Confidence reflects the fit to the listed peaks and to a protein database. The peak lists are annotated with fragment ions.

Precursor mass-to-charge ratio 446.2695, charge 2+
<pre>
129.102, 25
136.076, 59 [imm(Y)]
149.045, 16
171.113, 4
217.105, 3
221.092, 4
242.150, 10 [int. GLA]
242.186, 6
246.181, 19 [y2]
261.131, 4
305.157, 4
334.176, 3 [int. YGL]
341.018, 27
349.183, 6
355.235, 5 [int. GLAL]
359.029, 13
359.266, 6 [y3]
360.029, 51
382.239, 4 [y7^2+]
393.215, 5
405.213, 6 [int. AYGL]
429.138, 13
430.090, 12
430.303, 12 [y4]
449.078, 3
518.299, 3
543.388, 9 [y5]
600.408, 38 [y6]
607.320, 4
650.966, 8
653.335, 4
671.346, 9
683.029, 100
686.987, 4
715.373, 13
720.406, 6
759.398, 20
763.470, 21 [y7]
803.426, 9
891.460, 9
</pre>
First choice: GAYGLALKV
Conf.: 99%
Competing matches: none
PTMs: none
Chemical formula: C42H70N10O11
Mass error: +2.1 ppm
Share of listed intensity explained: 33%
Cleavages seen: 6 of 8
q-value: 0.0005
From protein: Tensin-2 (TNS2, Q63HR2)
Residues: 1172-1180
Measured neutral mass: 890.524 Da
Residues the ladder does not order: G1-A2, K8-V9

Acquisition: Sample from Homo sapiens. Sample details: material: primary tumor tissue (colon); clinical group: colorectal adenocarcinoma; extract: HLA class I peptides (W6/32 immunoprecipitation). Keep in mind that nobody digested this sample with a protease before measuring it. Run on Orbitrap Ascend.